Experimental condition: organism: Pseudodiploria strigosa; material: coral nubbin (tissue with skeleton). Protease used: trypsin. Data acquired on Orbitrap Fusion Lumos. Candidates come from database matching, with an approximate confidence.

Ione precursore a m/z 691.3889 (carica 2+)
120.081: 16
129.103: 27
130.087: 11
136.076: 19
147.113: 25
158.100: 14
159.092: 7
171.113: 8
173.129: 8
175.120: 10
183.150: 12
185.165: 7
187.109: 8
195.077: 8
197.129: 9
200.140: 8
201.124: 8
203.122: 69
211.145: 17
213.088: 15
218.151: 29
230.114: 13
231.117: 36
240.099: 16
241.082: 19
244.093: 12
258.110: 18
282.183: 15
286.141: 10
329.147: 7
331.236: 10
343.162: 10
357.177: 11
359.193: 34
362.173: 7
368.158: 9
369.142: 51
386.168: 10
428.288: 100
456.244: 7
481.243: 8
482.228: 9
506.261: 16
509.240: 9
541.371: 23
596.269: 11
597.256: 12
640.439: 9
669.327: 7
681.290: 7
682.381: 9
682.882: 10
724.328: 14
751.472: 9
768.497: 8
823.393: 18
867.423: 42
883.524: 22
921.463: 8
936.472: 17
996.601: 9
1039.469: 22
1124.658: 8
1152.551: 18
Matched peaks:
y1: 147.113
y2: 218.151
y3: 331.236
y4: 428.288
y5: 541.371
y6: 640.439
y8: 883.524
y9: 996.601
y10: 1124.658
b2: 258.110
b3: 386.168
y1-H2O: 129.103
y1-NH3: 130.087
y2-H2O: 200.140
y2-NH3: 201.124
y7-H2O: 751.472
b2-H2O: 240.099
b2-NH3: 241.082
b3-H2O: 368.158
b3-NH3: 369.142
b4-H2O: 481.243
b4-NH3: 482.228
b5-NH3: 596.269
b6-H2O: 724.328
b7-H2O: 823.393
b8-H2O: 936.472
a2: 230.114
parent-H2O++: 682.381
parent-NH3++: 682.882
int LP-CO: 183.150
int LP: 211.145
int NE: 244.093
int PLA: 282.183
int NEV: 343.162
int INE: 357.177
int INEV: 456.244
Assignment: QEQINEVLPLAK (99%)
Modified residues: none; Chemical formula: C61H104N16O20; Monoisotopic mass: 1380.7613 Da; Share of listed intensity explained: 58%; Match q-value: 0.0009; Precursor neutral mass: 1380.763 Da